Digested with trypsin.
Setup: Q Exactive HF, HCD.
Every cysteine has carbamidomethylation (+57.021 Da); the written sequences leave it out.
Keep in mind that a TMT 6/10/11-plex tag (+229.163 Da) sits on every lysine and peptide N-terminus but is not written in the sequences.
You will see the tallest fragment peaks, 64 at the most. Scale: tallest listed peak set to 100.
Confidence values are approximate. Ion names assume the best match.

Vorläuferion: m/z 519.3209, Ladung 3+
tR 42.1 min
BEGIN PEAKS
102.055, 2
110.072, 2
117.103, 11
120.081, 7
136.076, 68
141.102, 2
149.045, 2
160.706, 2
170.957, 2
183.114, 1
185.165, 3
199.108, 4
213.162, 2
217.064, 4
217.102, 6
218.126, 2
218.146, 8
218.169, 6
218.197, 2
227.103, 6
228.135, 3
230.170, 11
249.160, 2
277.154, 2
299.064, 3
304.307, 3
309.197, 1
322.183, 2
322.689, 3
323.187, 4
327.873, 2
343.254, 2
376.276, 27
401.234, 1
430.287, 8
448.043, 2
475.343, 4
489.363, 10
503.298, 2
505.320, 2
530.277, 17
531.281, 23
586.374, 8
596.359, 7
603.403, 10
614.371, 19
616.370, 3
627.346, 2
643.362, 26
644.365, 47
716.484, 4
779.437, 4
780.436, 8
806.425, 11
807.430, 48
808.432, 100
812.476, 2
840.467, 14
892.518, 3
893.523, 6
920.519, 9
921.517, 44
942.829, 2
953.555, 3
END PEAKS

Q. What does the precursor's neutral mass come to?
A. 1554.941 Da, found by subtracting 1.00728 from the m/z and multiplying the difference by 3.

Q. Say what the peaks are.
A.
* 376.28 = y1 +K
* 489.36 = y2 +L
* 603.40 = y3 +N
* 716.48 = y4 +L
* 343.25 = b1 +I
* 430.29 = b2 +S
* 614.37 = b4 +PS
* 840.47 = b6 +PE
* 953.56 = b7 +L
* 586.37 = y3-NH3
* 596.36 = b4-H2O
* 812.48 = a6
* 102.06 = imm(E)
* 230.17 = intact tag

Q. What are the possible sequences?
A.
* ISPSPELNLK (prob. 99%)

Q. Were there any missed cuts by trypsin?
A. Missed cleavages: none.

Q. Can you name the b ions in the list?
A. b1, b2, b4, b6 and b7.

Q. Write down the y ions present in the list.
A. y1, y2, y3 and y4.